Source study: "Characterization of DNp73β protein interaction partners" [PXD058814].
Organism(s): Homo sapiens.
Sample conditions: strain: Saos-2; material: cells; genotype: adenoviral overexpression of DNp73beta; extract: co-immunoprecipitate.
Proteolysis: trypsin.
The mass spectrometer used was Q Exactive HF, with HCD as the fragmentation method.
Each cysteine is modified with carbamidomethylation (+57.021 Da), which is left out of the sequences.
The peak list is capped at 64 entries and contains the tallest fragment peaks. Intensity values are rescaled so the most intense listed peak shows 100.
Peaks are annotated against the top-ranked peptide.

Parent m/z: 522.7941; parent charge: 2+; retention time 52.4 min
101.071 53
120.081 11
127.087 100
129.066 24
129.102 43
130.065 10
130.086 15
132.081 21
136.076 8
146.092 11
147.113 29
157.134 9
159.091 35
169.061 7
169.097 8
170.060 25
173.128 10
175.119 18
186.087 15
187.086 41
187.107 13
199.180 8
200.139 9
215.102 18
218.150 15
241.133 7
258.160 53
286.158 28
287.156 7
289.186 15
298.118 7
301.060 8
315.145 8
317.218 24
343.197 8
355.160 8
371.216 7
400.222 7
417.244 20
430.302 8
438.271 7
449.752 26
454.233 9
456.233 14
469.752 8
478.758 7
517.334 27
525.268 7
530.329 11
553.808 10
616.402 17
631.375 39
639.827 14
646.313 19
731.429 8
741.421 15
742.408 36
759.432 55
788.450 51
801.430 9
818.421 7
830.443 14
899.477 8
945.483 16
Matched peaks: a2 = 101.071, y8 = 788.450, y1-18 = 129.102, y1 = 147.113, y5 = 517.334, y9-18^2+ = 449.752, b2 = 129.066, y3 = 317.218, y6 = 616.402, y1-17 = 130.086, y7 = 731.429, y4 = 430.302, y9-17 = 899.477, y10-17^2+ = 478.758
Assignment: AGQGDVSIGIK
Confidence: 90%
Modified residues: none
Elemental formula: C44H77N13O16
Monoisotopic mass: 1043.5611 Da
Error: +12.0 ppm
Backbone bonds with an ion: 8 of 10
Termini: one end was not made by the enzyme
Order taken from the database: A1-G2, G9-I10